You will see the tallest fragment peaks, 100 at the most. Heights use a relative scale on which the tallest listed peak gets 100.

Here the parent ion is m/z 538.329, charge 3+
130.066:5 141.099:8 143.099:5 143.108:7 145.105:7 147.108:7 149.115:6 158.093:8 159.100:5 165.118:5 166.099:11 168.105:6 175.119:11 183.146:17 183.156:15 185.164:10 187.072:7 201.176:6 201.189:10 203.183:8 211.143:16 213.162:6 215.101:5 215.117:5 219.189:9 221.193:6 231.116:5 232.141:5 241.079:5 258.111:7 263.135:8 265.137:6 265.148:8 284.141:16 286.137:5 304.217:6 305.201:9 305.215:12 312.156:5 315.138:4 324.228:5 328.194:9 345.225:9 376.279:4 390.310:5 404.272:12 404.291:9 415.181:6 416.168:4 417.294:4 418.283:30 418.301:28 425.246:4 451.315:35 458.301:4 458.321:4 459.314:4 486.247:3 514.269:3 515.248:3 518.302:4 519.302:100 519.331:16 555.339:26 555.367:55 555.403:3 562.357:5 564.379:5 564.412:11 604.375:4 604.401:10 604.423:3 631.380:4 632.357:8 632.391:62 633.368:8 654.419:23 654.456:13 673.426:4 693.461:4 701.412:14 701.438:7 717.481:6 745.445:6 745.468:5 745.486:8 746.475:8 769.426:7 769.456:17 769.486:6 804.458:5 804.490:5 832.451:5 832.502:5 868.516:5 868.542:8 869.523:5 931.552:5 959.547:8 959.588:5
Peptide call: [+304.2054]-VDLIVDVPILGR
Confidence: secure, 99%
Other possibilities: nothing close
Modifications: an iTRAQ 8-plex tag on the N-terminus
Chemical formula: C67[13C]7H129N18[15N]O20
Explained intensity: 39%
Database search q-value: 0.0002
Observed mass: 1611.965 Da
Fragment assignments: b2 (519.302), b3 (632.391), y5 (555.367), y6 (654.419), y7 (769.456), whole tag (305.215), b1 (404.272), y1 (175.119), a3 (604.401), y3 (345.225), y3-17 (328.194), y1-17 (158.093), a4 (717.481), y2-17 (215.117), y2 (232.141), b4 (745.468), b6 (959.588), y8 13C (869.523), y8 (868.516), internal PIL (324.228), internal DVP (312.156), y4 (458.301), internal DVPI (425.246), a1 (376.279)

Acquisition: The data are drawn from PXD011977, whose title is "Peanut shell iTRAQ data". Sample: Arachis hypogaea. The sample: run type: fraction series; material: shell; extract: high-pH reversed-phase peptide fraction; itraq channels: mixed treatment conditions. Digestion of the proteins employed trypsin. Acquired on TripleTOF 5600.